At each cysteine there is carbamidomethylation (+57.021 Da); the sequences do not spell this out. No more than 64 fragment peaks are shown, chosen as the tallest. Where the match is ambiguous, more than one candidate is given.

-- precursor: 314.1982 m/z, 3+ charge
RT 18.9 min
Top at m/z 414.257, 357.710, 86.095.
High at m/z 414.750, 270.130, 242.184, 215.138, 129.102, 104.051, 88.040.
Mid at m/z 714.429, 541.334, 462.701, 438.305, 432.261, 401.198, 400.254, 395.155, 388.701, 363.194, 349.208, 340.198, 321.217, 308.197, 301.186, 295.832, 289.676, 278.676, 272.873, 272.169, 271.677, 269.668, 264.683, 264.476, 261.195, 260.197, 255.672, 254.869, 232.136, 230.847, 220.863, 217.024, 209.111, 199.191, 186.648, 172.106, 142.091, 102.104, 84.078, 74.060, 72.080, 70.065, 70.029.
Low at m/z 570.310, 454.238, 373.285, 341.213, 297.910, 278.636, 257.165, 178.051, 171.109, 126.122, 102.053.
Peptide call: LLKGEVGPK
Reliability: 80%
Alternative assignments: none of these [20%]
Peak identities: immonium L/I = 86.10 | y8++ = 414.26 | y7++ = 357.71 | y1-H2O = 129.10 | y4 = 400.25 | immonium P = 70.07 | y3 = 301.19 | precursor-H2O+++ = 308.20 | y7 = 714.43 | b5 = 541.33 | immonium V = 72.08 | y1++ = 74.06

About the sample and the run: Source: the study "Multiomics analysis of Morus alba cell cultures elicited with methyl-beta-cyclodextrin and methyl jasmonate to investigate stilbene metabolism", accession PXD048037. Taxonomy: Morus alba. Lyophilized cells washed, phenol protein extraction, methanol/ammonium acetate precipitation, trypsin digestion, C18 cleanup; Agilent 1290 UHPLC with AdvanceBio Peptide mapping column, 3-40% ACN gradient, 6550 iFunnel Q-TOF, Auto MS/MS top 20, label-free. Sample conditions: material: suspension culture cells; extract: total protein, phenol extraction, tryptic digest; time: 72 h. Digestion enzyme: trypsin. The mass spectrometer used was 6550 iFunnel Q-TOF LC/MS, with CID as the fragmentation method.